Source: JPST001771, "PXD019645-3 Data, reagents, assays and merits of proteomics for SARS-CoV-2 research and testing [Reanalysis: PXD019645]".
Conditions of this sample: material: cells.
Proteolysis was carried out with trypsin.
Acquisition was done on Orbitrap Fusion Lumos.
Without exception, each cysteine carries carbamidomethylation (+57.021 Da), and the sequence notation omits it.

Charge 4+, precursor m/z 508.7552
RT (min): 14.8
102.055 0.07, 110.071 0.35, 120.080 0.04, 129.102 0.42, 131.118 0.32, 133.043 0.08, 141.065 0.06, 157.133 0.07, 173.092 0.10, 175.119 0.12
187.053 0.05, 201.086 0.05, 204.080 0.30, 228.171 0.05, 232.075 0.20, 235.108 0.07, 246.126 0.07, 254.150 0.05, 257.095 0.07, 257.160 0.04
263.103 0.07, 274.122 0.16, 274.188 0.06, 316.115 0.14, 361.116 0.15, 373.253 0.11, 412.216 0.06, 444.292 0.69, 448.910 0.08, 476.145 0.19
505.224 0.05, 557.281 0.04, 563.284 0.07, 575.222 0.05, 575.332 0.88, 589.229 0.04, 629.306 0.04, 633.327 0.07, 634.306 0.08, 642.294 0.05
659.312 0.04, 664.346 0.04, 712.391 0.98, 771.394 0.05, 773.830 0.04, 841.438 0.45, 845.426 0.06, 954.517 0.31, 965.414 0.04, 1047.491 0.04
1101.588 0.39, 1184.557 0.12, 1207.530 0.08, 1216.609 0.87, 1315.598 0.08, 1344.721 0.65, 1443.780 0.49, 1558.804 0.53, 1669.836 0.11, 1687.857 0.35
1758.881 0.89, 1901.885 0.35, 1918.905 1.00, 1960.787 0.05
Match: LCAEDVKDFLEHMAVVR
Reliability: 99%
Formula: C88H142N24O27S2 | Calculated mass: 2030.9918 Da | Mass error: -0.0 ppm | Cleavages seen: 16 of 16 | Measured neutral mass: 2030.992 Da | Order not shown by the fragments: none
Marked peaks: 1918.905 y16; 712.391 y6; 1758.881 y15; 575.332 y5; 1216.609 y10; 444.292 y4; 1344.721 y11; 1558.804 y13; 1443.780 y12; 841.438 y7; 1101.588 y9; 110.071 imm. H; 1901.885 y16-NH3; 1687.857 y14; 954.517 y8; 204.080 internal CA-CO; 232.075 internal CA; 476.145 internal CAED; 274.122 b2; 361.116 internal CAE; 316.115 internal AED; 175.119 y1; 373.253 y3; 1669.836 y14-H2O; 173.092 internal AE-CO; 448.910 y11^3; 133.043 imm. C(cam); 246.126 a2; 235.108 internal DF-CO; 563.284 y14^3; 102.055 imm. E; 263.103 internal DF; 412.216 y7-H2O^2; 274.188 y2; 201.086 internal AE; 771.394 y13-NH3^2; 228.171 internal VK; 589.229 b5; 120.080 imm. F; 664.346 y11-NH3^2; 257.160 y2-NH3